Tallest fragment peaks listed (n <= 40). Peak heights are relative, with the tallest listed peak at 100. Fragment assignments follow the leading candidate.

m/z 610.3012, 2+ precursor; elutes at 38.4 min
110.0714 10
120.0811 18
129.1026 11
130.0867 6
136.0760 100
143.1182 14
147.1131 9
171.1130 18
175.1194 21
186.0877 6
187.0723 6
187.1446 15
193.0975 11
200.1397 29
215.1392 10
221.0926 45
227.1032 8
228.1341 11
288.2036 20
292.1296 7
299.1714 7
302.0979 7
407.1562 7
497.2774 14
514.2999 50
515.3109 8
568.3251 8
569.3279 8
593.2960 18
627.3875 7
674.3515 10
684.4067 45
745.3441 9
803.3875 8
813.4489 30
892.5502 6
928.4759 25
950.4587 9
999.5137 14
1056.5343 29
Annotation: immonium Y 136.0760 | internal GL-CO 143.1182 | internal GL 171.1130 | y1 175.1194 | internal AD 187.0723 | a2 193.0975 | b2 221.0926 | internal PE 227.1032 | y2 288.2036 | b3 292.1296 | internal DEG 302.0979 | b4 407.1562 | y4-NH3 497.2774 | y4 514.2999 | y5 627.3875 | y6 684.4067 | y7 813.4489 | y8 928.4759 | y9 999.5137 | y10 1056.5343
Rank 1: YGADEGLPELR (0.99)
Mods: none
Error: -0.2 ppm
Bond coverage: 9 of 10
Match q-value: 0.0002

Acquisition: Digestion enzyme: trypsin. Fragmentation = HCD.